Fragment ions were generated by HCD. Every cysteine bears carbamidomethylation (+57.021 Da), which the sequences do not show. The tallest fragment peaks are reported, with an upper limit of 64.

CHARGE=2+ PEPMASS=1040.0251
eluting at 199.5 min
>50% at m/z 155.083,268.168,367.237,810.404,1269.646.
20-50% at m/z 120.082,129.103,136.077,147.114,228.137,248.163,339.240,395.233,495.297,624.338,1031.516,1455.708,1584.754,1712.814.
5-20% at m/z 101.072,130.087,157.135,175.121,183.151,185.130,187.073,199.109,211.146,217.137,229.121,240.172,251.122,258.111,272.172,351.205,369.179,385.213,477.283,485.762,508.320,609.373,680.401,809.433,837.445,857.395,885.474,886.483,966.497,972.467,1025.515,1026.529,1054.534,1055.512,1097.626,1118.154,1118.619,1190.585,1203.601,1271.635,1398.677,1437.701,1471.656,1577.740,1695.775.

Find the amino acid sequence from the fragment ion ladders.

Given a precursor m/z of 1040.0251 and a charge of 2+, the neutral mass equals 2078.036 Da.

Starting from water plus a proton (19.018), the y series reads from the C-terminus:
y1 147.114: +128.096 = K
y2 248.163: +101.049 = T
y3 395.233: +147.070 = F
y4 508.320: +113.087 = L/I
y5 609.373: +101.053 = T
y6 680.401: +71.028 = A
y ion 1025.515: +345.114 = an unresolved gap
y ion 1269.646: +244.131 = a mass that would fit F + P, or L/I + M
y ion 1398.677: +129.031 = E
y ion 1455.708: +57.031 = G
y ion 1584.754: +129.046 = E
y ion 1712.814: +128.060 = Q
Remaining mass between the last y ion and MH+: 366.23 = an unresolved gap

b ions, from the N-terminus, starting at a proton (1.007):
b2 155.083: +154.076 = a mass that would fit G + P
b3 268.168: +113.085 = L/I
b4 367.237: +99.069 = V
b5 495.297: +128.060 = Q
b6 624.338: +129.041 = E
b ion 810.404: +186.066 = a mass that would fit W, or A + D, or E + G
b ion 1054.534: +244.130 = a mass that would fit F + P, or L/I + M

What the steps support is {154.076}LVQEGE{244.130}{345.114}ATLFTK; they leave the rest open. Each L may be isoleucine.

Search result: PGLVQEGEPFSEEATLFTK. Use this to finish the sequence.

- PG: calculated 154.074, observed 154.076
- PF: calculated 244.121, observed 244.130
- SEE: calculated 345.117, observed 345.114
Its calculated mass is 2078.021 Da, and the precursor gives 2078.036.

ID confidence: 99%
Peak labels: [(147.114, "y1 +K"), (248.163, "y2 +T"), (395.233, "y3 +F"), (508.320, "y4 +L"), (609.373, "y5 +T"), (680.401, "y6 +A"), (1025.515, "y9 +SEE"), (1269.646, "y11 +PF"), (1398.677, "y12 +E"), (1455.708, "y13 +G"), (1584.754, "y14 +E"), (1712.814, "y15 +Q"), (155.083, "b2 +PG"), (268.168, "b3 +L"), (367.237, "b4 +V"), (495.297, "b5 +Q"), (624.338, "b6 +E"), (810.404, "b8 +GE"), (1054.534, "b10 +PF"), (129.103, "y1-H2O"), (130.087, "y1-NH3"), (1437.701, "y13-H2O"), (1695.775, "y15-NH3"), (477.283, "b5-H2O"), (240.172, "a3"), (339.240, "a4"), (1026.529, "a10"), (1031.516, "prec-NH3²⁺"), (187.073, "int EG"), (228.137, "int VQ"), (258.111, "int QE"), (101.072, "Q immonium"), (120.082, "F immonium")]